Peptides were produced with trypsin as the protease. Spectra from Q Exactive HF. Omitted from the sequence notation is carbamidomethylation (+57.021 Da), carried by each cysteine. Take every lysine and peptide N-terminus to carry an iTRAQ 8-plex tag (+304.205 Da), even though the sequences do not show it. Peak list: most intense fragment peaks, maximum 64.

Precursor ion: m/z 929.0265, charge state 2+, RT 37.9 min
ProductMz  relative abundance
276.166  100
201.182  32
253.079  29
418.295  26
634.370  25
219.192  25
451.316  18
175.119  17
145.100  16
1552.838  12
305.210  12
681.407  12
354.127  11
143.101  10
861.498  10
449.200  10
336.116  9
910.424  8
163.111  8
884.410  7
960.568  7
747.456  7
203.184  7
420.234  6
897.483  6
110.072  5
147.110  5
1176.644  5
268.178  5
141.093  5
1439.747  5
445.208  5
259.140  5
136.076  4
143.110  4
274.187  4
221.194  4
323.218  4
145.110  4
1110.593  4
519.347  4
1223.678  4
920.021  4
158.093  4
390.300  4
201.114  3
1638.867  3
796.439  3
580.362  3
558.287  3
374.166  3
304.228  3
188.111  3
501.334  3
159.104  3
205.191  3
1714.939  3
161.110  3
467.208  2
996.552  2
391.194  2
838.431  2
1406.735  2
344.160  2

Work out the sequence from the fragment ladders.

Precursor m/z 929.0265, charge 2+, neutral mass 1856.038 Da.

The y ladder begins at 19.018 (water plus a proton) and is read from the C-terminus:
y1 451.316: +432.298 = K(+304.21)
y2 580.362: +129.046 = E
y3 681.407: +101.045 = T
y4 796.439: +115.032 = D
y5 897.483: +101.044 = T
y6 996.552: +99.069 = V
y7 1110.593: +114.041 = N
y8 1223.678: +113.085 = L/I
y10 1439.747: +216.069 = tentatively D + T, or E + S, order unknown
How far from the last y ion to MH+? 417.30 = L/I with the terminal +304.21

The b series goes from the N-terminus, and its starting value is a proton (1.007):
b1 418.295: +417.288 = L/I with the terminal +304.21
b2 519.347: +101.052 = T
b3 634.370: +115.023 = D
b4 747.456: +113.086 = L/I
b5 861.498: +114.042 = N
b6 960.568: +99.070 = V
b8 1176.644: +216.076 = tentatively D + T, or E + S, order unknown
b10 1406.735: +230.091 = tentatively E + T, or M + V, order unknown
Last b ion to MH+ minus water: 432.30 = K(+304.21)

Spectrum assigned to LTDINVTDTEK (calc. 1856.035 Da). The mass differences alone cannot distinguish L from I.

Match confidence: secure, 99%
Fragment ions: a1 at 390.30 | b1 at 418.30 | y1 at 451.32 | b2-H2O at 501.33 | b2 at 519.35 | y2 at 580.36 | b3 at 634.37 | y3 at 681.41 | b4 at 747.46 | y4 at 796.44 | b5 at 861.50 | y5 at 897.48 | prec-H2O^2 at 920.02 | b6 at 960.57 | y6 at 996.55 | y7 at 1110.59 | b8 at 1176.64 | y8 at 1223.68 | b10 at 1406.74 | y10 at 1439.75